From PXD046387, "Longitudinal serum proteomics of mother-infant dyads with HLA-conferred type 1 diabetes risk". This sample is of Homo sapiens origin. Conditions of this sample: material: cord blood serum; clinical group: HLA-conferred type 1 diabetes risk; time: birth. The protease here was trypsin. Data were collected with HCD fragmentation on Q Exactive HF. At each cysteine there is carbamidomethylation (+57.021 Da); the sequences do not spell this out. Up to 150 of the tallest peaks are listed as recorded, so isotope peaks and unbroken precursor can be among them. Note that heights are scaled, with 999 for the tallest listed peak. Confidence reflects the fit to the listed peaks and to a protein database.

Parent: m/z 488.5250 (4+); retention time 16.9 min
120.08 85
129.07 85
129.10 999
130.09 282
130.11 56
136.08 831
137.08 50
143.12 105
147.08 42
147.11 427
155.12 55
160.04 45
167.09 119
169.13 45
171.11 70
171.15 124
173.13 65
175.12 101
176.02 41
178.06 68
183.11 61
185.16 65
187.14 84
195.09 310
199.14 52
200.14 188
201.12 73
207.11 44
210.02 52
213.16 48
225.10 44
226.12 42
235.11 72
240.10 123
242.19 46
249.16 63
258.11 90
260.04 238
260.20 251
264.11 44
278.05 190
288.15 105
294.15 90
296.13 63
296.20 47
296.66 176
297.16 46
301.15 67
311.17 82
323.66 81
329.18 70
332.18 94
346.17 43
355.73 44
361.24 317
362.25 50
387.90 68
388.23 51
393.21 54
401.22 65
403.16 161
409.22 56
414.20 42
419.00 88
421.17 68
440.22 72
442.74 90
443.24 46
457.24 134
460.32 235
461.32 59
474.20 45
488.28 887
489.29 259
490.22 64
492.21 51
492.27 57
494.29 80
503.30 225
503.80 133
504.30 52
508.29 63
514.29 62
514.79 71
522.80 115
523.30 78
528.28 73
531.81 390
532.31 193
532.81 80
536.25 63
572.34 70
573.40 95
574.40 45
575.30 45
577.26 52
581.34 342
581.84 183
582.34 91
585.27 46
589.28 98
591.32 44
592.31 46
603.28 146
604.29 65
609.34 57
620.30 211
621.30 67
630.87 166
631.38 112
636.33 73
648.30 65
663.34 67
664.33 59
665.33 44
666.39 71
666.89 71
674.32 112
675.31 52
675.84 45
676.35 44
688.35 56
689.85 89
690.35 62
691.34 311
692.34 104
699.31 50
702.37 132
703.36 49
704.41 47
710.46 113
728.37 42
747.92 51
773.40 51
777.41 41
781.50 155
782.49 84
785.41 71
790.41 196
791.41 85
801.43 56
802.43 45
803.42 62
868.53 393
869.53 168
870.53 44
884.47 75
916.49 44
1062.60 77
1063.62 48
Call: AKEQYAVVGHSAHIVTLK - 0.99
Modifications: none
Chemical formula: C88H143N25O25
Monoisotopic mass: 1950.0687 Da
Intensity explained: 65%
Bond coverage: 16 of 17
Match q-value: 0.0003
Protein's organism: Homo sapiens
Neutral mass: 1950.071 Da
Residues whose order the peaks leave open: A1-K2
Labelled peaks:
m/z 129.10: y1-H2O
m/z 130.09: y1-NH3
m/z 130.11: y1-H2O 13C
m/z 136.08: Imm-Y
m/z 137.08: Imm-Y 13C
m/z 143.12: internal-AV-CO
m/z 147.11: y1
m/z 167.09: internal-GH-CO
m/z 171.11: internal-AV
m/z 171.15: internal-VV-CO
m/z 173.13: internal-VT-CO
m/z 183.11: b2-NH3
m/z 185.16: internal-IV-CO
m/z 195.09: internal-GH
m/z 199.14: internal-VV
m/z 200.14: b2
m/z 201.12: internal-VT
m/z 207.11: internal-YA-CO
m/z 213.16: internal-IV
m/z 225.10: internal-HS
m/z 235.11: internal-YA
m/z 240.10: internal-EQ-H2O
m/z 242.19: y2-H2O
m/z 258.11: internal-EQ
m/z 260.20: y2
m/z 294.15: internal-VGH
m/z 296.13: internal-HSA
m/z 311.17: b3-H2O
m/z 329.18: b3
m/z 346.17: b6++
m/z 355.73: y6++
m/z 361.24: y3
m/z 362.25: y3 13C
m/z 387.90: y11+++
m/z 388.23: y11+++ 13C
m/z 409.22: internal-SAHI
m/z 421.17: internal-EQY
m/z 440.22: b4-NH3
m/z 457.24: b4
m/z 460.32: y4
m/z 461.32: y4 13C
m/z 492.21: internal-EQYA
m/z 494.29: y9-H2O++
m/z 503.30: y9++
m/z 503.80: y9++ 13C
m/z 504.30: y9++ 13C2
m/z 522.80: y10-H2O++
m/z 523.30: y10-H2O++ 13C
m/z 531.81: y10++
m/z 532.31: y10++ 13C
m/z 532.81: y10++ 13C2
m/z 572.34: y11-H2O++
m/z 573.40: y5
m/z 581.34: y11++
m/z 581.84: y11++ 13C
m/z 582.34: y11++ 13C2
m/z 592.31: a5
m/z 620.30: b5
m/z 621.30: b5 13C
m/z 630.87: y12++
m/z 631.38: y12++ 13C
m/z 663.34: a6
m/z 666.39: y13++
m/z 666.89: y13++ 13C
m/z 674.32: b6-NH3
m/z 689.85: b13++
m/z 690.35: b13++ 13C
m/z 691.34: b6
m/z 692.34: b6 13C
m/z 710.46: y6
m/z 747.92: y14++
m/z 781.50: y7
m/z 790.41: b7
m/z 791.41: b7 13C
m/z 868.53: y8
m/z 869.53: y8 13C
m/z 870.53: y8 13C2
m/z 1062.60: y10